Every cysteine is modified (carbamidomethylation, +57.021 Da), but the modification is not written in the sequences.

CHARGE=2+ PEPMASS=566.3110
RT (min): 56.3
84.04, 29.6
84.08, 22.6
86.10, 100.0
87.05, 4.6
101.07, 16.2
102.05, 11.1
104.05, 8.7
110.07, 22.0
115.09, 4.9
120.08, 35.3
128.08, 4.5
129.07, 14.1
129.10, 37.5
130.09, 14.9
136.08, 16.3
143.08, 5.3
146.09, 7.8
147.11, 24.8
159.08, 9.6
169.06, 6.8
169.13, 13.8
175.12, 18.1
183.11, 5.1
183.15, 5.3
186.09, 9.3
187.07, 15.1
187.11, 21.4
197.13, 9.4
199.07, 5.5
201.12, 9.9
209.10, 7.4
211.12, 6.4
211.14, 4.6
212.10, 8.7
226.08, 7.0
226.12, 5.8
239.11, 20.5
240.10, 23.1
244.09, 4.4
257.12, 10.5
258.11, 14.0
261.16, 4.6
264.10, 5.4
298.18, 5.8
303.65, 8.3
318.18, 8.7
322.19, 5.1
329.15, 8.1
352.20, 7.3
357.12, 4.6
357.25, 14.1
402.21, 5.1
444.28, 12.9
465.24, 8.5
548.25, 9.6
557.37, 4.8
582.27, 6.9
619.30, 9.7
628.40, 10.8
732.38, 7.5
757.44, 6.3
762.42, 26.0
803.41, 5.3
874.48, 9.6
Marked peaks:
y1 +K	147.11
y2 +N	261.16
y3 +G	318.18
y4 +F	465.24
y7 +PVT	762.42
b2 +QQ	257.12
y1-H2O	129.10
y1-NH3	130.09
b2-H2O	239.11
b2-NH3	240.10
b3-H2O	352.20
a1	101.07
int. PVT	298.18
Imm-Q-NH3	84.04
Imm-K-NH3	84.08
Imm-L/I	86.10
Imm-N	87.05
Imm-F	120.08
Putative peptide: QQLPVTFGNK (very high, 99%)
Mods: none; Chemical formula: C51H82N14O15; Monoisotopic mass: 1130.6084 Da; Error: -0.8 ppm; Explained intensity: 49%; Backbone bonds with an ion: 6 of 9; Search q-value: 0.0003; Protein match: BTB/POZ domain-containing protein 1 (BTBD1, Q9H0C5); Location: 255-264; Protein's organism: Homo sapiens; Measured neutral mass: 1130.607 Da; Order taken from the database: P4-T6

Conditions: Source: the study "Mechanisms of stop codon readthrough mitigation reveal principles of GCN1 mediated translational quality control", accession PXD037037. The study's record names Caenorhabditis elegans and Homo sapiens. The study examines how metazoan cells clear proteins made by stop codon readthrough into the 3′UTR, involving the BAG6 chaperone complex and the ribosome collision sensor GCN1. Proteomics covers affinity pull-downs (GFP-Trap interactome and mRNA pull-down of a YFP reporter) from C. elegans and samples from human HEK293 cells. Digestion protease: trypsin. Fragmentation was carried out by HCD, with Q Exactive HF as the instrument.